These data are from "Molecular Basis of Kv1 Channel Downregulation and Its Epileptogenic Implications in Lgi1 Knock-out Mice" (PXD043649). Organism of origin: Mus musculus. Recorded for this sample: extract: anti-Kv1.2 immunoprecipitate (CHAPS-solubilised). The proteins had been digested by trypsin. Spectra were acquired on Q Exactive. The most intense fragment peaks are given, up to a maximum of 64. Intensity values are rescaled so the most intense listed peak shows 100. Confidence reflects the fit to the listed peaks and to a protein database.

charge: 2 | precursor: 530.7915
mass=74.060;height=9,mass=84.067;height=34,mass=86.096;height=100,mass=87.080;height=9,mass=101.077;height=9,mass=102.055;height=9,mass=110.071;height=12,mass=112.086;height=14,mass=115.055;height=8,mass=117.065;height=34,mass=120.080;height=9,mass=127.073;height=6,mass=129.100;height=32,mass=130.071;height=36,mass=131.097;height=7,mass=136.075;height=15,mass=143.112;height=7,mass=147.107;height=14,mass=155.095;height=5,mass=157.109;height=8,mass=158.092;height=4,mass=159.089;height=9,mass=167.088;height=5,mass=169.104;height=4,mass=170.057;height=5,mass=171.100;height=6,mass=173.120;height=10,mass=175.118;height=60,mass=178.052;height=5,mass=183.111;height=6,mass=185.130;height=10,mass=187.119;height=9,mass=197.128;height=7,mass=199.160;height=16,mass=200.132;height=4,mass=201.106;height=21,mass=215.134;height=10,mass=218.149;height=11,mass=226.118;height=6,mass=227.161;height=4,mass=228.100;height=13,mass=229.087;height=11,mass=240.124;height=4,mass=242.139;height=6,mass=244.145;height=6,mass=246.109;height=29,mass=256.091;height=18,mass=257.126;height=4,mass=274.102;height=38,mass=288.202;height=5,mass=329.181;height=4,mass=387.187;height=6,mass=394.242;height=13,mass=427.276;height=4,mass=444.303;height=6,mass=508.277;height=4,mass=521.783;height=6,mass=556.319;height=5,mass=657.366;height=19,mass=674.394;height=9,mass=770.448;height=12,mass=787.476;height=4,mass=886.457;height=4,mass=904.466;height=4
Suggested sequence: EKETLERR
Probability correct: 70%
Observed mass: 1059.568 Da
Matched peaks: {"imm(T)": 74.060, "imm(L/I)": 86.096, "a1": 102.055, "imm(R-17)": 112.086, "y1-18": 157.109, "y1-17": 158.092, "y1": 175.118, "b3": 387.187, "precursor-18^2": 521.783, "y4-17": 556.319, "y5-17": 657.366, "y5": 674.394, "b7": 886.457}